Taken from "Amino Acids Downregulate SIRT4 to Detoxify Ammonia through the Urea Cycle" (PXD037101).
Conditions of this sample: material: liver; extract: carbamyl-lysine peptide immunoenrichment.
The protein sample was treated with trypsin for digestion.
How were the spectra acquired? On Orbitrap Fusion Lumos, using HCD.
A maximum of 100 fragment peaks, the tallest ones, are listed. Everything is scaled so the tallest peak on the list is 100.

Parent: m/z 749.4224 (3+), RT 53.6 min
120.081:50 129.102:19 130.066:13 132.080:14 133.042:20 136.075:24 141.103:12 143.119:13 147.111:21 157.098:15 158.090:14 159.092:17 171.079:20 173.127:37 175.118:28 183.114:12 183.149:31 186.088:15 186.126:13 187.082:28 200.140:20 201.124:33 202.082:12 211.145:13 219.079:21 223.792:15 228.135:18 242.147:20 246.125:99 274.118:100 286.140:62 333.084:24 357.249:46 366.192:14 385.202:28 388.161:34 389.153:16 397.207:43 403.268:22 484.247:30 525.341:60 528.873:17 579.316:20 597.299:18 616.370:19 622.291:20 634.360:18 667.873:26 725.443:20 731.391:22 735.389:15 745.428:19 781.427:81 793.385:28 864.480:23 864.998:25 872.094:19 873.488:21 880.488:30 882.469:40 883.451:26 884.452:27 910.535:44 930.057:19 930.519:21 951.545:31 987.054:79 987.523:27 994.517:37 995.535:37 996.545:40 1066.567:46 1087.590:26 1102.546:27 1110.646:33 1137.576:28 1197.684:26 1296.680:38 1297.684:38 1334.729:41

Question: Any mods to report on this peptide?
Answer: No reportable modification.

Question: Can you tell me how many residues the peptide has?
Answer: Its length is 21 residues.

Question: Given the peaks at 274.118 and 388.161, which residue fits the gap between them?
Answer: With a residue mass of 114.043, asparagine (N) matches the gap of 114.043.

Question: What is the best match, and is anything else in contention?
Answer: SWNIQALVHSTVGQSLPAPLK
Conf.: good, 90%

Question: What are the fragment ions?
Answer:
- 129.102: y1-H2O
- 147.111: y1
- 159.092: imm(W)
- 246.125: a2
- 274.118: b2
- 357.249: y3
- 388.161: b3
- 525.341: y5
- 667.873: y13²⁺
- 725.443: y7
- 864.480: y17-H2O²⁺
- 864.998: y17-NH3²⁺
- 873.488: y17²⁺
- 910.535: y9
- 930.057: y18²⁺
- 987.054: y19²⁺
- 1110.646: y11
- 1197.684: y12
- 1334.729: y13

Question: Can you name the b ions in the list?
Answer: b2 and b3.

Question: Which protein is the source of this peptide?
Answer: Glucokinase regulatory protein (Gckr, Q91X44), residues 430 to 450.

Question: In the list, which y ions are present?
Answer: y1, y3, y5, y7, y9, y11, y12, y13, y17, y18 and y19.